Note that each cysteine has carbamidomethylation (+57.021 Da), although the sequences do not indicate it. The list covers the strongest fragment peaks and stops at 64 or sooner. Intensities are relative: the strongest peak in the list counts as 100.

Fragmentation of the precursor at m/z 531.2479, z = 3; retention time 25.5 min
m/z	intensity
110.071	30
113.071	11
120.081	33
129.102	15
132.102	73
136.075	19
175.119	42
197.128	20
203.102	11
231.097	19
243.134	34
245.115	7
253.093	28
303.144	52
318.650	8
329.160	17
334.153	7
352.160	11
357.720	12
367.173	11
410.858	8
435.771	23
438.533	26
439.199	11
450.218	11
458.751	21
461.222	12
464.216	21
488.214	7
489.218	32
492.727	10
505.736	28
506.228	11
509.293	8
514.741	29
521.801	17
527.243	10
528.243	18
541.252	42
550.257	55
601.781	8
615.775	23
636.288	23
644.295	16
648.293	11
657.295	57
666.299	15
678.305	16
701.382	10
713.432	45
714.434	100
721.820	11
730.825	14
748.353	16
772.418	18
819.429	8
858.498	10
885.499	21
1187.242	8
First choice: HDVHFPGHTAMTEI, probability 99%
Calculated mass: 1590.7249 Da; Error: -1.9 ppm; Intensity explained: 49%; Observed mass: 1590.722 Da
Fragment annotation: 110.071 = Imm-H | 120.081 = Imm-F | 132.102 = y1 | 203.102 = int(TE-CO) | 231.097 = int(TE) | 243.134 = y2-H2O | 245.115 = b4++ | 253.093 = b2 | 318.650 = b5++ | 334.153 = b3-H2O | 352.160 = b3 | 367.173 = b6++ | 461.222 = a4 | 464.216 = b8++ | 489.218 = b4 | 505.736 = b9-H2O++ | 514.741 = b9++ | 541.252 = b10-H2O++ | 550.257 = b10++ | 615.775 = b11++ | 636.288 = b5 | 657.295 = b12-H2O++ | 666.299 = b12++ | 721.820 = b13-H2O++ | 730.825 = b13++

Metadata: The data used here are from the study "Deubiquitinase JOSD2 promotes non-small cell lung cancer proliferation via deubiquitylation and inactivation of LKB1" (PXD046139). The sample was obtained from Homo sapiens. Conditions of this sample: material: cell lysate affinity pull-down. The protease used was trypsin. Instrument and fragmentation method: Q Exactive Plus, HCD.